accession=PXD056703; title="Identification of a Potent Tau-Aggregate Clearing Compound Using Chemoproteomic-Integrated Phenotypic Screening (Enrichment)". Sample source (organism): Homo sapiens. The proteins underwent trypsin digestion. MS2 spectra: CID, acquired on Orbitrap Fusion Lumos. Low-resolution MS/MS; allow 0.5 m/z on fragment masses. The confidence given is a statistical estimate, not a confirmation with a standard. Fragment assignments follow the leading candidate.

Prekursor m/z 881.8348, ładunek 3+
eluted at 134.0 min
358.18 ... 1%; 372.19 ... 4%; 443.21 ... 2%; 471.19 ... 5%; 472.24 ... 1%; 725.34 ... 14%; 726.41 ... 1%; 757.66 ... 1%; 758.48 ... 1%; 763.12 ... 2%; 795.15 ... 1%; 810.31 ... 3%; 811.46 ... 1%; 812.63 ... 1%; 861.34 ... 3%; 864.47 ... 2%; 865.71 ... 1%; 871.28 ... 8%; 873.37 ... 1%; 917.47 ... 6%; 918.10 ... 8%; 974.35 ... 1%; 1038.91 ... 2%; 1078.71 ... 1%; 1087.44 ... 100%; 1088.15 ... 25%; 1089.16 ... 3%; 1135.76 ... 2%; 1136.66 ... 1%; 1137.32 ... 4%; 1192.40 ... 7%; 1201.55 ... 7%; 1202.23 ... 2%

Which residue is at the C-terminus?
The residue is lysine (K).

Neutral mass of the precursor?
2642.483 Da, obtained as 3 × (m/z − 1.00728).

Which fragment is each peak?
y15^2 = 1087.44; y4 = 725.34; y12^2 = 917.47; b4 = 471.19; b3 = 372.19; b7 = 810.31; b4 13C = 472.24; y4 13C = 726.41; b7 13C = 811.46

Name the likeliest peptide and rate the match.
#1 IEEVPELPLVVEDK(+229.16)VEGYK(+229.16), firm, 99%

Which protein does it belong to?
Large ribosomal subunit protein uL4 (RPL4, P36578), residues 144 to 162.

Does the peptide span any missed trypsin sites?
1, on the C-terminal side of K14.

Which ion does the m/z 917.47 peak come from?
m/z 917.47 is identified as y12^2, representing the last 12 residues (PLVVEDKVEGYK), charge 2+.

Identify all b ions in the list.
b3, b4 and b7.